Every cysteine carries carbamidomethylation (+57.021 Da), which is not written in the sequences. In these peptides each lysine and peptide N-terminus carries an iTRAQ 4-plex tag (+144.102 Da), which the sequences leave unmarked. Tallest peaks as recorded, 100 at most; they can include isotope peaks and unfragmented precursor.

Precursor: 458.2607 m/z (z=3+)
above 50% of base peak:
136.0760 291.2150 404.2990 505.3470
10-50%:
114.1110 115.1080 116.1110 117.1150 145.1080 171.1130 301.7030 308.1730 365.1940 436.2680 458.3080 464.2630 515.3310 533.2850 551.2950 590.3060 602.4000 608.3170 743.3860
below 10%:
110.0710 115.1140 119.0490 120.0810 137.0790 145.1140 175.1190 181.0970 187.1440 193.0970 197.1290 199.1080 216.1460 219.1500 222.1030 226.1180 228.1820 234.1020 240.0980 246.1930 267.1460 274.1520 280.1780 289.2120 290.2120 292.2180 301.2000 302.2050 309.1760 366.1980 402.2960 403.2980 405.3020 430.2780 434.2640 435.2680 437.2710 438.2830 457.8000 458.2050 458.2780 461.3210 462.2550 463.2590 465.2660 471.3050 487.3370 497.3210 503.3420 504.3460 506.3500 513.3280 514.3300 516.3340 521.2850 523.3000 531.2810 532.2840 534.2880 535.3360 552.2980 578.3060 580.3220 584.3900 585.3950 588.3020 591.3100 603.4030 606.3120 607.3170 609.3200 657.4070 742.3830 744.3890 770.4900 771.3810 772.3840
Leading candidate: YGVSGYPTLK (confidence 0.99)
Modified residues: only the fixed ones
Precursor error: -2.8 ppm
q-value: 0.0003
Source protein: Protein disulfide-isomerase A3 (Pdia3, P27773)
Position in protein: 95-104
Species: Mus musculus
Neutral mass: 1371.760 Da
Matched peaks:
  291.2150 y1
  404.2990 y2
  505.3470 y3
  602.4000 y4
  301.7030 y4++
  308.1730 b1
  365.1940 b2
  464.2630 b3
  551.2950 b4
  608.3170 b5
  771.3810 b6
  487.3370 y3-H2O
  584.3900 y4-H2O
  533.2850 b4-H2O
  590.3060 b5-H2O
  280.1780 a1
  436.2680 a3
  523.3000 a4
  580.3220 a5
  743.3860 a6
  171.1130 internal-PT-CO
  181.0970 internal-PT-H2O
  199.1080 internal-PT
  136.0760 imm Y
  145.1080 intact tag
  114.1110 reporter
  115.1080 reporter
  115.1140 reporter
  116.1110 reporter
  117.1150 reporter
  137.0790 imm Y isotope
  292.2180 y1 isotope
  302.2050 y4++ isotope
  309.1760 b1 isotope
  366.1980 b2 isotope
  405.3020 y2 isotope
  437.2710 a3 isotope
  465.2660 b3 isotope
  506.3500 y3 isotope
  534.2880 b4-H2O isotope
  552.2980 b4 isotope
  585.3950 y4-H2O isotope
  591.3100 b5-H2O isotope
  603.4030 y4 isotope
  609.3200 b5 isotope
  744.3890 a6 isotope
  772.3840 b6 isotope

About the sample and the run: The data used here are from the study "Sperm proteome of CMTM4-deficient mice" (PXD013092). Derived from Mus musculus. Sample details: material: sperm; itraq mix: Cmtm4 knockout and wild type. Enzymatic digestion was performed using trypsin. For these measurements the instrument was Q Exactive.